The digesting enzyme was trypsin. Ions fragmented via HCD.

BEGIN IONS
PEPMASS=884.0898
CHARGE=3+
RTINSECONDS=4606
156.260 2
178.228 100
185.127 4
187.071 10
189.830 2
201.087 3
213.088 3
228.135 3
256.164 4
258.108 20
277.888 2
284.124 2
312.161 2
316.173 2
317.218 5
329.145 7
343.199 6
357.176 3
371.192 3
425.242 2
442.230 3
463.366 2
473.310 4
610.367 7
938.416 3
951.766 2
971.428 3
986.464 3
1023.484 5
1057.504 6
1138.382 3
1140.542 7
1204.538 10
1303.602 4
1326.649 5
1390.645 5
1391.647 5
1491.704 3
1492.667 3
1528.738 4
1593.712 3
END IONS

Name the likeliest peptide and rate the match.
1. GEAIAVGIAEM[+15.9949]TTSVM[+15.9949]ATC[+57.0215]DHGVVAK (0.99)

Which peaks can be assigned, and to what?
y3 = 317.218 | y5 = 473.310 | y6 = 610.367 | y9 = 986.464 | y10 = 1057.504 | y11 = 1204.538 | y12 = 1303.602 | y13 = 1390.645 | y14 = 1491.704 | y22^2 = 1140.542 | b2 = 187.071 | b3 = 258.108 | b4 = 371.192 | b5 = 442.230 | y13-CH4SO = 1326.649 | y15-CH4SO = 1528.738 | a4 = 343.199 | internal AVG = 228.135 | internal AIA = 256.164 | y13 iso1 = 1391.647

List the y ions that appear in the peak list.
y3, y5, y6, y9, y10, y11, y12, y13, y14 and y22.

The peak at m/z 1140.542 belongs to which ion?
m/z 1140.542 corresponds to y22^2, i.e. the last 22 residues (AVGIAEMTTSVMATCDHGVVAK), charge 2+.

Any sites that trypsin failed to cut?
There are none.

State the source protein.
H/ACA ribonucleoprotein complex subunit 4 (CBF5, Q9LD90), residues 331 to 356; the same sequence is also encoded elsewhere (other genes: 3).